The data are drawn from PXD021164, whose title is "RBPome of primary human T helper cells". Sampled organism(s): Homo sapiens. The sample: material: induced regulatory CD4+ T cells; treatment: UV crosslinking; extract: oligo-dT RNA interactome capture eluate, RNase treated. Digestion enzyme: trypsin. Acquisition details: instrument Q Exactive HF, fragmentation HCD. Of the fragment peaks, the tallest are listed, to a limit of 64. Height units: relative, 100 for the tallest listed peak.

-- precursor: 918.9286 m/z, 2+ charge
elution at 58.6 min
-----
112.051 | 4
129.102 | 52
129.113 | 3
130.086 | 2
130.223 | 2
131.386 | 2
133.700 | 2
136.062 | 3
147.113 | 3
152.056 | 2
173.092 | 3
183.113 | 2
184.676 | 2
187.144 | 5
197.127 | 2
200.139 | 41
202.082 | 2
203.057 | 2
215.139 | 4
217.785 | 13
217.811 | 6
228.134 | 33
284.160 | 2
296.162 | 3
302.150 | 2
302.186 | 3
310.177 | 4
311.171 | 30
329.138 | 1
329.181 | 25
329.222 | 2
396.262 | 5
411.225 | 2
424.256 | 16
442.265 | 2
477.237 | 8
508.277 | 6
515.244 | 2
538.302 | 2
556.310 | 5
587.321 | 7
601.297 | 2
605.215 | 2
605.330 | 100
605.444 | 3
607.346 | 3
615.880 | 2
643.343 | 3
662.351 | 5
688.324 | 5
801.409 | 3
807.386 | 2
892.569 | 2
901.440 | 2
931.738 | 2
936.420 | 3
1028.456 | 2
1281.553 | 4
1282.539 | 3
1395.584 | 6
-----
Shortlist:
1. (cam)-VATLNSEEESDPPTYK - likely
Measured neutral mass: 1835.843 Da
Matched peaks: a1 = 129.102 | y1-NH3 = 130.086 | y1 = 147.113 | internal-AT = 173.092 | internal-TL-CO = 187.144 | internal-TL-H2O = 197.127 | a2 = 200.139 | internal-NS = 202.082 | internal-TL = 215.139 | b2 = 228.134 | internal-PPT = 296.162 | y2 = 310.177 | b3-H2O = 311.171 | b3 = 329.181 | y3 = 411.225 | b4-H2O = 424.256 | b4 = 442.265 | y4 = 508.277 | b5-H2O = 538.302 | b5 = 556.310 | y5-H2O = 587.321 | y5 = 605.330 | b6 = 643.343 | y7 = 807.386 | b8 = 901.440 | y8 = 936.420 | y11 = 1281.553 | y12 = 1395.584